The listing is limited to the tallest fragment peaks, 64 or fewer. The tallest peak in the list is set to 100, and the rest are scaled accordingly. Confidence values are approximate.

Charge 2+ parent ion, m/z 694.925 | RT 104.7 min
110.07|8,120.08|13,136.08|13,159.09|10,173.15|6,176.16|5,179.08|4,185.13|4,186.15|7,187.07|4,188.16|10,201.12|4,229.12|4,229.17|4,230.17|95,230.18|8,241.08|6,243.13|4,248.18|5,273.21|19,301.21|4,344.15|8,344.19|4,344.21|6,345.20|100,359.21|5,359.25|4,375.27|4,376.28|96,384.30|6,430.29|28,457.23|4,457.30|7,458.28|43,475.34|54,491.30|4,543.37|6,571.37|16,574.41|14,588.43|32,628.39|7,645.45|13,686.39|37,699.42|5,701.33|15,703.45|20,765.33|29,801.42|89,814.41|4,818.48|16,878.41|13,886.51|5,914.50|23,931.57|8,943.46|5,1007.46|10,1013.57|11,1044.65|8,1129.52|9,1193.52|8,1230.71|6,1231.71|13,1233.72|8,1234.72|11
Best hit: [TMT6plex]-DIIDDLVK[TMT6plex], probability 99%
Elemental formula: C57[13C]8H111N11[15N]2O19
Share of listed intensity explained: 68%
Cleavages seen: 7 of 7
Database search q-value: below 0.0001
Organism: Homo sapiens
Assignments:
201.12 → int. ID-CO
229.12 → int. ID
230.17 → intact tag
344.15 → int. IDD
345.20 → b1
359.25 → y1-NH3
376.28 → y1
430.29 → a2
457.23 → int. IIDD
458.28 → b2
475.34 → y2
543.37 → a3
571.37 → b3
588.43 → y3
686.39 → b4
703.45 → y4
801.42 → b5
818.48 → y5
886.51 → a6
914.50 → b6
931.57 → y6
1013.57 → b7
1044.65 → y7
Further peaks fit a co-eluting peptide: [TMT6plex]-EM[Oxidation]SGDLEEGMLAVVK[TMT6plex], charge 3, m/z 694.70; its peaks: y3 574.41, y4 645.45, b5 765.33, b6 878.41, b7 1007.46, b9 1193.52

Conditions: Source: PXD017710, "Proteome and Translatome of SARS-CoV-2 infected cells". organism=Homo sapiens. Proteins were proteolysed with trypsin. Which instrument and fragmentation? Q Exactive HF and HCD.